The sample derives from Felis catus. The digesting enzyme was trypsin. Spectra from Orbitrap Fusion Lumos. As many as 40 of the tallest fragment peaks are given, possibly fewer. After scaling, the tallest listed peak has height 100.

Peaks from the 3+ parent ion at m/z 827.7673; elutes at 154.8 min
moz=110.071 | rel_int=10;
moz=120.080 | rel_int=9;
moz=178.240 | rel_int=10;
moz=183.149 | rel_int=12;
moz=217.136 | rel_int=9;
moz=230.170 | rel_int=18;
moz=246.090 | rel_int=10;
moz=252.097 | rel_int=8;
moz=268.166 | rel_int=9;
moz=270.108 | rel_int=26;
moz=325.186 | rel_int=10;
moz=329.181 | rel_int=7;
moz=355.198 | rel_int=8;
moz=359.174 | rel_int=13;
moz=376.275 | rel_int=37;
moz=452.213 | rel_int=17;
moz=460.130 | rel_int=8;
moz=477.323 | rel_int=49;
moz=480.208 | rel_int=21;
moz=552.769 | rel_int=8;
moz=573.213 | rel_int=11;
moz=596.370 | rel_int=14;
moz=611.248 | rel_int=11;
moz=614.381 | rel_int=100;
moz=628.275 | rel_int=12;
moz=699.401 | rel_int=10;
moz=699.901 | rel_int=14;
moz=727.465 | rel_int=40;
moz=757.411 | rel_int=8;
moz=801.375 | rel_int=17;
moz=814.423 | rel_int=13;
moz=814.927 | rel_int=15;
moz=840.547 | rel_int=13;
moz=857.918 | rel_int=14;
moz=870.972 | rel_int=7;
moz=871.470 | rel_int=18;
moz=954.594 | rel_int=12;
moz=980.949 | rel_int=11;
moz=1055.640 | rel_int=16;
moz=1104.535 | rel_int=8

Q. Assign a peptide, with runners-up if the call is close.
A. {"DGPLNMILDDGGDLTNLIHTK(tmt)": 0.99}

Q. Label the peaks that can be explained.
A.
ion	m/z
immonium H	110.071
tag ion	230.170
int(NM)	246.090
b3-H2O	252.097
int(GPL)	268.166
b3	270.108
int(PLN)	325.186
int(LTN)	329.181
int(LNM)	359.174
y1	376.275
y2	477.323
b5-NH3	480.208
y3-H2O	596.370
b6-NH3	611.248
y3	614.381
b6	628.275
y11^2	699.401
y11^2 M+1	699.901
y4	727.465
y13^2	814.423
y13^2 M+1	814.927
y5	840.547
y14^2	870.972
y6	954.594
y7	1055.640

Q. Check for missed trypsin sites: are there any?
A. Zero missed sites.

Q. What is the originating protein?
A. S-adenosyl-L-homocysteine hydrolase NAD binding domain-containing protein (AHCY, A0ABI7Z0G6), residues 130 to 150.

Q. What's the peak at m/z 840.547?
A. mz=840.547; ion=y5; description=the last 5 residues (LIHTK), charge 1+

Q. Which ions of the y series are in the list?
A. y1, y2, y3, y4, y5, y6, y7, y11, y13 and y14.